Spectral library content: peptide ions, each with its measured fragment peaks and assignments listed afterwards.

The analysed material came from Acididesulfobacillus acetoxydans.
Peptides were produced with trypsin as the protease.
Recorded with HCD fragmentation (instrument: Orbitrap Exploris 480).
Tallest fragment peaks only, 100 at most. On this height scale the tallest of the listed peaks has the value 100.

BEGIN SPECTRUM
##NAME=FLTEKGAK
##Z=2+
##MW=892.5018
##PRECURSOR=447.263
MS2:
Mz:101.072 intensity:7
Mz:102.056 intensity:4 ion:Imm-E
Mz:103.533 intensity:3
Mz:104.053 intensity:6
Mz:110.072 intensity:46
Mz:120.081 intensity:100 ion:Imm-F
Mz:122.487 intensity:3
Mz:124.059 intensity:4
Mz:129.103 intensity:44 ion:y1-H2O
Mz:130.087 intensity:4 ion:y1-NH3
Mz:130.909 intensity:3
Mz:136.077 intensity:11
Mz:146.061 intensity:4
Mz:147.114 intensity:9 ion:y1
Mz:157.135 intensity:7
Mz:158.094 intensity:3
Mz:166.063 intensity:3
Mz:175.120 intensity:18
Mz:181.110 intensity:5
Mz:187.145 intensity:17
Mz:199.110 intensity:6
Mz:209.105 intensity:5
Mz:226.120 intensity:4
Mz:233.166 intensity:47 ion:a2
Mz:235.122 intensity:5
Mz:261.161 intensity:13 ion:b2
Mz:262.120 intensity:5
Mz:272.173 intensity:10
Mz:275.173 intensity:9 ion:y3
Mz:304.167 intensity:4
Mz:323.144 intensity:3
Mz:373.724 intensity:7 ion:y7++
Mz:401.205 intensity:3
Mz:403.269 intensity:6 ion:y4
Mz:438.255 intensity:8 ion:precursor-H2O++
Mz:441.223 intensity:13
Mz:444.221 intensity:3
Mz:470.218 intensity:4
Mz:487.252 intensity:5
Mz:491.258 intensity:7 ion:b4
Mz:501.749 intensity:3
Mz:527.277 intensity:4
Mz:532.312 intensity:7 ion:y5
Mz:545.312 intensity:5
Mz:546.263 intensity:3
Mz:551.761 intensity:4
Mz:552.265 intensity:6
Mz:562.798 intensity:8
Mz:592.282 intensity:9
Mz:592.776 intensity:5
Mz:600.786 intensity:23
Mz:615.350 intensity:4 ion:y6-H2O
Mz:633.361 intensity:64 ion:y6
Mz:636.338 intensity:6
Mz:684.370 intensity:5
Mz:730.390 intensity:5
Mz:746.448 intensity:15 ion:y7
Mz:764.408 intensity:5
Mz:811.367 intensity:5
Mz:812.374 intensity:8
END SPECTRUM
Conf.: 99%

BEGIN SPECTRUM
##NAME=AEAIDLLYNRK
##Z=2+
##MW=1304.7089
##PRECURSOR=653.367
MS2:
Mz:102.056 intensity:14 ion:Imm-E
Mz:104.053 intensity:13
Mz:105.067 intensity:18
Mz:110.072 intensity:10
Mz:120.082 intensity:24
Mz:129.103 intensity:100 ion:y1-H2O
Mz:130.087 intensity:21 ion:y1-NH3
Mz:136.076 intensity:54 ion:Imm-Y
Mz:143.118 intensity:9
Mz:147.114 intensity:35 ion:y1
Mz:155.083 intensity:9
Mz:157.134 intensity:29
Mz:159.093 intensity:8
Mz:169.099 intensity:20
Mz:169.135 intensity:8
Mz:173.093 intensity:34 ion:a2
Mz:173.130 intensity:9
Mz:175.121 intensity:16
Mz:185.130 intensity:34
Mz:185.167 intensity:18
Mz:187.072 intensity:8
Mz:187.146 intensity:17
Mz:201.088 intensity:88 ion:b2
Mz:201.125 intensity:9
Mz:213.160 intensity:9
Mz:215.141 intensity:16
Mz:216.100 intensity:8
Mz:229.119 intensity:8
Mz:272.126 intensity:64 ion:b3
Mz:282.183 intensity:16
Mz:288.171 intensity:8
Mz:300.159 intensity:13 ion:int AID
Mz:317.222 intensity:19
Mz:357.220 intensity:12
Mz:409.244 intensity:14
Mz:417.257 intensity:8 ion:y3
Mz:461.265 intensity:8 ion:y7++
Mz:465.785 intensity:20
Mz:480.281 intensity:13
Mz:487.263 intensity:8
Mz:500.241 intensity:8 ion:b5
Mz:517.809 intensity:12 ion:y8++
Mz:523.303 intensity:8
Mz:532.294 intensity:10
Mz:553.329 intensity:15 ion:y9++
Mz:553.829 intensity:18 ion:y9++ isotope
Mz:554.302 intensity:12
Mz:580.324 intensity:34 ion:y4
Mz:603.865 intensity:12
Mz:609.339 intensity:8 ion:y10-NH3++
Mz:619.292 intensity:21
Mz:631.799 intensity:8
Mz:634.374 intensity:11
Mz:637.349 intensity:11
Mz:639.401 intensity:22
Mz:645.323 intensity:8
Mz:651.333 intensity:8
Mz:690.364 intensity:8
Mz:693.410 intensity:38 ion:y5
Mz:702.872 intensity:12
Mz:703.388 intensity:9
Mz:712.441 intensity:11
Mz:713.443 intensity:12
Mz:722.460 intensity:11
Mz:733.440 intensity:14
Mz:746.402 intensity:9
Mz:746.908 intensity:10
Mz:751.414 intensity:7
Mz:782.433 intensity:11
Mz:787.378 intensity:28
Mz:793.433 intensity:10
Mz:798.960 intensity:9
Mz:806.506 intensity:32 ion:y6
Mz:807.498 intensity:17
Mz:825.534 intensity:10
Mz:826.528 intensity:34
Mz:830.472 intensity:10
Mz:830.955 intensity:21
Mz:831.467 intensity:17
Mz:831.948 intensity:9
Mz:864.971 intensity:10
Mz:873.453 intensity:8
Mz:880.491 intensity:12
Mz:921.516 intensity:76 ion:y7
Mz:923.512 intensity:8
Mz:979.500 intensity:25
Mz:989.593 intensity:12
Mz:992.473 intensity:20
Mz:1007.581 intensity:26
Mz:1034.609 intensity:22 ion:y8
Mz:1046.607 intensity:43
Mz:1063.545 intensity:8
Mz:1066.509 intensity:9
Mz:1100.615 intensity:9
Mz:1105.648 intensity:22 ion:y9
Mz:1106.636 intensity:29
Mz:1107.666 intensity:7
Mz:1131.708 intensity:19
Mz:1159.710 intensity:27
Mz:1266.644 intensity:8
END SPECTRUM
Conf.: 99%

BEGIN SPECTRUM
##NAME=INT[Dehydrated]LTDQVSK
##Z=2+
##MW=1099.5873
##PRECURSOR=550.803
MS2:
Mz:101.072 intensity:4 ion:Imm-Q
Mz:102.056 intensity:8
Mz:110.072 intensity:6
Mz:129.103 intensity:59 ion:y1-H2O
Mz:130.087 intensity:10 ion:y1-NH3
Mz:147.114 intensity:22 ion:y1
Mz:169.135 intensity:7 ion:int T[Dehydrated]L-CO
Mz:175.121 intensity:9
Mz:183.113 intensity:4
Mz:197.130 intensity:21 ion:int T[Dehydrated]L
Mz:211.110 intensity:8 ion:b2-NH3
Mz:215.140 intensity:20 ion:int LT
Mz:216.135 intensity:13 ion:y2-H2O
Mz:225.126 intensity:7
Mz:228.136 intensity:11 ion:b2
Mz:234.146 intensity:41 ion:y2
Mz:244.095 intensity:3 ion:int DQ
Mz:268.133 intensity:6
Mz:283.179 intensity:10 ion:a3
Mz:284.163 intensity:4
Mz:288.205 intensity:4
Mz:294.146 intensity:4 ion:b3-NH3
Mz:304.166 intensity:3
Mz:311.172 intensity:22 ion:b3
Mz:312.160 intensity:7
Mz:333.214 intensity:11 ion:y3
Mz:345.143 intensity:15 ion:int TDQ
Mz:353.219 intensity:12
Mz:375.200 intensity:6
Mz:379.236 intensity:16
Mz:386.717 intensity:5 ion:y7-H2O++
Mz:395.195 intensity:4
Mz:396.263 intensity:3
Mz:397.246 intensity:19
Mz:415.718 intensity:19
Mz:420.214 intensity:4
Mz:428.236 intensity:5 ion:y8-H2O++
Mz:437.240 intensity:32 ion:y8++
Mz:443.261 intensity:3 ion:y4-H2O
Mz:444.250 intensity:8 ion:y4-NH3
Mz:455.224 intensity:8
Mz:461.274 intensity:17 ion:y4
Mz:471.752 intensity:19
Mz:485.258 intensity:5 ion:y9-H2O++
Mz:485.751 intensity:11 ion:y9-NH3++
Mz:488.287 intensity:4
Mz:494.261 intensity:53 ion:y9++
Mz:506.201 intensity:5
Mz:507.780 intensity:4
Mz:508.284 intensity:10 ion:b5-NH3
Mz:525.285 intensity:3
Mz:533.286 intensity:4
Mz:541.266 intensity:4
Mz:542.293 intensity:18 ion:precursor-NH3++
Mz:545.297 intensity:9
Mz:545.632 intensity:13
Mz:576.301 intensity:22 ion:y5
Mz:593.355 intensity:3
Mz:602.365 intensity:17
Mz:616.349 intensity:4
Mz:640.332 intensity:5 ion:b6
Mz:655.306 intensity:5
Mz:656.298 intensity:7
Mz:659.342 intensity:4 ion:y6-H2O
Mz:660.339 intensity:5
Mz:670.453 intensity:7
Mz:676.309 intensity:4
Mz:677.350 intensity:100 ion:y6
Mz:677.496 intensity:4
Mz:684.366 intensity:7
Mz:687.346 intensity:4
Mz:694.324 intensity:3
Mz:701.434 intensity:9
Mz:726.407 intensity:4
Mz:727.367 intensity:3
Mz:737.352 intensity:4
Mz:754.376 intensity:7
Mz:755.375 intensity:9
Mz:766.361 intensity:5
Mz:768.400 intensity:4
Mz:769.388 intensity:5
Mz:771.503 intensity:3
Mz:773.425 intensity:3
Mz:790.439 intensity:18 ion:y7
Mz:816.423 intensity:7
Mz:823.373 intensity:3
Mz:840.398 intensity:18
Mz:858.431 intensity:4
Mz:870.436 intensity:3
Mz:873.467 intensity:12 ion:y8
Mz:874.476 intensity:13 ion:y8 isotope
Mz:886.537 intensity:17
Mz:901.471 intensity:10
Mz:969.518 intensity:4
Mz:970.490 intensity:7 ion:y9-NH3
Mz:971.489 intensity:7 ion:y9-NH3 isotope
Mz:987.514 intensity:43 ion:y9
Mz:987.760 intensity:3
Mz:988.507 intensity:65
Mz:998.502 intensity:4
END SPECTRUM
Conf.: 90%

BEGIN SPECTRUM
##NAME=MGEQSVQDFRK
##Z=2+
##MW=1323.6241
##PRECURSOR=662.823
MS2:
Mz:101.071 intensity:4 ion:Imm-Q
Mz:101.108 intensity:10 ion:Imm-K
Mz:104.053 intensity:17 ion:Imm-M
Mz:115.088 intensity:5
Mz:129.103 intensity:100 ion:y1-H2O
Mz:136.077 intensity:7
Mz:147.114 intensity:5 ion:y1
Mz:157.135 intensity:5
Mz:158.093 intensity:4
Mz:175.120 intensity:33
Mz:183.151 intensity:10
Mz:185.130 intensity:9
Mz:185.166 intensity:6
Mz:187.073 intensity:4
Mz:187.109 intensity:19
Mz:189.070 intensity:13 ion:b2
Mz:197.166 intensity:23
Mz:214.193 intensity:5
Mz:215.104 intensity:12
Mz:218.152 intensity:4
Mz:224.177 intensity:4
Mz:225.161 intensity:4
Mz:227.178 intensity:5
Mz:229.101 intensity:5
Mz:242.188 intensity:11
Mz:289.135 intensity:4
Mz:306.161 intensity:61
Mz:306.202 intensity:5
Mz:314.173 intensity:5
Mz:315.132 intensity:5 ion:int GEQ
Mz:318.114 intensity:15 ion:b3
Mz:327.278 intensity:6
Mz:335.140 intensity:6
Mz:337.263 intensity:5
Mz:346.244 intensity:4
Mz:355.273 intensity:8
Mz:358.146 intensity:21
Mz:400.167 intensity:4
Mz:402.235 intensity:5
Mz:418.176 intensity:4 ion:a4
Mz:426.350 intensity:7
Mz:446.173 intensity:7 ion:b4
Mz:450.284 intensity:20 ion:y3
Mz:454.343 intensity:6
Mz:464.767 intensity:4
Mz:489.184 intensity:5
Mz:491.245 intensity:9
Mz:495.263 intensity:6 ion:y8-H2O++
Mz:495.759 intensity:14 ion:y8-NH3++
Mz:504.269 intensity:9 ion:y8++
Mz:515.211 intensity:4
Mz:516.280 intensity:5
Mz:529.342 intensity:4
Mz:556.340 intensity:4
Mz:559.786 intensity:7 ion:y9-H2O++
Mz:565.314 intensity:12 ion:y4
Mz:568.794 intensity:4 ion:y9++
Mz:572.360 intensity:6
Mz:588.790 intensity:7 ion:y10-NH3++
Mz:597.302 intensity:16 ion:y10++
Mz:603.270 intensity:8
Mz:633.357 intensity:8
Mz:634.364 intensity:9
Mz:644.361 intensity:4
Mz:645.286 intensity:15
Mz:646.270 intensity:44
Mz:653.833 intensity:10
Mz:654.312 intensity:18 ion:precursor-NH3++
Mz:693.373 intensity:25 ion:y5
Mz:732.432 intensity:6
Mz:733.430 intensity:9
Mz:734.430 intensity:9
Mz:751.379 intensity:4
Mz:755.356 intensity:24
Mz:788.443 intensity:4
Mz:789.443 intensity:6
Mz:792.437 intensity:19 ion:y6
Mz:825.489 intensity:5
Mz:826.509 intensity:4
Mz:844.408 intensity:4
Mz:845.517 intensity:4
Mz:846.513 intensity:7
Mz:847.530 intensity:6
Mz:862.441 intensity:5 ion:y7-NH3
Mz:870.384 intensity:50
Mz:879.470 intensity:42 ion:y7
Mz:929.527 intensity:5
Mz:951.450 intensity:4
Mz:952.494 intensity:4
Mz:953.507 intensity:5
Mz:969.453 intensity:48
Mz:969.680 intensity:4
Mz:990.502 intensity:7 ion:y8-NH3
Mz:1007.531 intensity:11 ion:y8
Mz:1068.539 intensity:6
Mz:1082.537 intensity:76
Mz:1139.571 intensity:8
Mz:1193.603 intensity:9 ion:y10
Mz:1195.621 intensity:19
Mz:1196.609 intensity:16
END SPECTRUM
Conf.: 99%